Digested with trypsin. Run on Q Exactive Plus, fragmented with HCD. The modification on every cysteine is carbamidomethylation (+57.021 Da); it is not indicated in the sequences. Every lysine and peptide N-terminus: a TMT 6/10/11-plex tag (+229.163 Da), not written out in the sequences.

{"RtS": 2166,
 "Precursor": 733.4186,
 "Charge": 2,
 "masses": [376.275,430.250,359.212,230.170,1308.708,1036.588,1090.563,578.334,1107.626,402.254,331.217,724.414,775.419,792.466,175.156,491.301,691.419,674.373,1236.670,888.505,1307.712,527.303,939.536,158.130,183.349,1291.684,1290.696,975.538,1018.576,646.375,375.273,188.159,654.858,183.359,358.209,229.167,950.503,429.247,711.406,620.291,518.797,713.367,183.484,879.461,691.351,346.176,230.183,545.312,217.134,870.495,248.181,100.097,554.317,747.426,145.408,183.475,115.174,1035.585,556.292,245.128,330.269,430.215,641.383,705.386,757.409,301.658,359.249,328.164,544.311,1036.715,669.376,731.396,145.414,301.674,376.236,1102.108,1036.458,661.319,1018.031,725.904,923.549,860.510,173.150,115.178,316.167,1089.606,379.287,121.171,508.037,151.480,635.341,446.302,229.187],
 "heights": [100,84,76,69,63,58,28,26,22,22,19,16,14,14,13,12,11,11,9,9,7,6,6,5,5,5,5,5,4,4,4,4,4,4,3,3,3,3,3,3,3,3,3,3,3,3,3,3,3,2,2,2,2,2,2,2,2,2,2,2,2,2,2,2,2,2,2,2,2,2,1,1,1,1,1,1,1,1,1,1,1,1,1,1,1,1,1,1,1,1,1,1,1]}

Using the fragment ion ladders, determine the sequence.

The precursor appears at m/z 733.4186 with charge 2+; its neutral mass is 1464.823 Da.

y ladder, read from the C-terminal end, beginning with water plus a proton (19.018):
y1 376.275: +357.257 = K(+229.16)
y2 491.301: +115.026 = D
y3 578.334: +87.033 = S
y4 691.419: +113.085 = L/I
y5 792.466: +101.047 = T
y6 939.536: +147.070 = F
y7 1036.588: +97.052 = P
y8 1107.626: +71.038 = A
Remainder from the last y ion to MH+: 358.20 = E with the terminal +229.16

With a proton (1.007) as the starting point, the b ladder from the N-terminus reads:
b1 359.212: +358.205 = E with the terminal +229.16
b2 430.250: +71.038 = A
b3 527.303: +97.053 = P
b4 674.373: +147.070 = F
b5 775.419: +101.046 = T
b6 888.505: +113.086 = L/I
b7 975.538: +87.033 = S
b8 1090.563: +115.025 = D
Final b -> MH+ less water: 357.26 = K(+229.16)

The matching peptide is EAPFTLSDK; 1464.823 Da is its calculated mass. Telling L from I takes more than these masses.

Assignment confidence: confident
Peak labels: {"int PF-CO": 217.134, "cleaved tag": 230.170, "int PF": 245.128, "int APF": 316.167, "int PFT-H2O": 328.164, "a1": 331.217, "int PFT": 346.176, "b1": 359.212, "y1-NH3": 359.249, "y1": 376.275, "a2": 402.254, "b2": 430.250, "y2": 491.301, "y7^2": 518.797, "b3": 527.303, "y8-H2O^2": 545.312, "y8^2": 554.317, "y3": 578.334, "a4": 646.375, "int PFTLSD": 661.319, "b4": 674.373, "y4": 691.419, "parent-H2O^2": 724.414, "a5": 747.426, "b5-H2O": 757.409, "b5": 775.419, "y5": 792.466, "a6": 860.510, "b6-H2O": 870.495, "b6": 888.505, "y6": 939.536, "b7": 975.538, "y7-H2O": 1018.576, "y7": 1036.588, "y8-H2O": 1089.606, "b8": 1090.563, "y8": 1107.626}